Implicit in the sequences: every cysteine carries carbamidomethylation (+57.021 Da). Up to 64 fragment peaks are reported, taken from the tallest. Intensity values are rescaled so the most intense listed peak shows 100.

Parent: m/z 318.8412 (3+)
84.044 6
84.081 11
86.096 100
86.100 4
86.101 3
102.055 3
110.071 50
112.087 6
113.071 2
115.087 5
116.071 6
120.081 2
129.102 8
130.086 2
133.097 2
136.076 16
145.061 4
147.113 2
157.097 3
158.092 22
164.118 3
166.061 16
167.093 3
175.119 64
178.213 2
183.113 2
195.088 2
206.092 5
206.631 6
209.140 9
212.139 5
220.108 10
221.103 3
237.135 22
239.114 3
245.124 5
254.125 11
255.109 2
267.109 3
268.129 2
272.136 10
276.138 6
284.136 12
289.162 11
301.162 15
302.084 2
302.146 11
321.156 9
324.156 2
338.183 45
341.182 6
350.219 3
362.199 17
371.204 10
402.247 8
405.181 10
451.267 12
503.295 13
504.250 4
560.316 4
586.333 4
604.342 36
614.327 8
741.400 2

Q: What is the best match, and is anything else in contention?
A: M[+15.9949]KEVIYR
Reliability: 99%

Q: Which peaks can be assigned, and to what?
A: 175.119 [y1 +R], 338.183 [y2 +Y], 451.267 [y3 +I], 276.138 [b2 +M[+15.9949]K], 405.181 [b3 +E], 504.250 [b4 +V], 158.092 [y1-NH3], 321.156 [y2-NH3], 212.139 [b2-CH4SO], 341.182 [b3-CH4SO], 84.044 [Imm-E-H2O], 84.081 [Imm-K-NH3], 86.096 [Imm-L/I], 102.055 [Imm-E], 112.087 [Imm-R-NH3], 136.076 [Imm-Y]

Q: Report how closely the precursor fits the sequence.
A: Taking 318.8408 as the calculated m/z, the error equals +1.4 ppm.

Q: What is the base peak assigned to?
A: The ion observed at m/z 86.096 is Imm-L/I. It represents the immonium ion of leucine or isoleucine.

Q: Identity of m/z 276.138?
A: m/z 276.138 corresponds to b2, i.e. the first 2 residues (MK), charge 1+.